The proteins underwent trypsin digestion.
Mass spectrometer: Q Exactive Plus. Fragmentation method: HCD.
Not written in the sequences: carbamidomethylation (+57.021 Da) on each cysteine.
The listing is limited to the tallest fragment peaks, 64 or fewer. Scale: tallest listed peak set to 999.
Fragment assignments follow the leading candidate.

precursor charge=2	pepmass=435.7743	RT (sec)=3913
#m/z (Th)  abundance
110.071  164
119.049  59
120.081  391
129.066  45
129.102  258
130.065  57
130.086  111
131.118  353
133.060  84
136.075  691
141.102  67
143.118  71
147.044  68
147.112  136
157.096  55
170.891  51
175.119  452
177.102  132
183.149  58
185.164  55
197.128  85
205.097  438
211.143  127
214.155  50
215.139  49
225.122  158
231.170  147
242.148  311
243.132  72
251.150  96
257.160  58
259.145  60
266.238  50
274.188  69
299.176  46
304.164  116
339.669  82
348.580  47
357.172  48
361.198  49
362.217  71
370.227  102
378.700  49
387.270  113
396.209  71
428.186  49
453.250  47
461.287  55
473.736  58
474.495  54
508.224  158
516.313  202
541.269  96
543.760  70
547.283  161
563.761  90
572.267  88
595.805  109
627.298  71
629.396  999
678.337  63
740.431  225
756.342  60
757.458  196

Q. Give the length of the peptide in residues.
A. It has 7 residues.

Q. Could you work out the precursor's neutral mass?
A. 869.534 Da; that is (m/z − 1.00728) times 2.

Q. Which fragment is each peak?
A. 175.119 (y1 +R) | 274.188 (y2 +V) | 387.270 (y3 +I) | 516.313 (y4 +E) | 629.396 (y5 +L) | 757.458 (y6 +Q) | 242.148 (b2 +LQ) | 257.160 (y2-17) | 740.431 (y6-17) | 370.227 (y6-18^2) | 225.122 (b2-17) | 214.155 (a2)

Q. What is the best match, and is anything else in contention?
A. LQLEIVR
Confidence: 99%

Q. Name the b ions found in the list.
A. b2.

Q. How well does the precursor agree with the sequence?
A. Calc. m/z 435.7740, error +0.7 ppm.

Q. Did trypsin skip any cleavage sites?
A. It has none.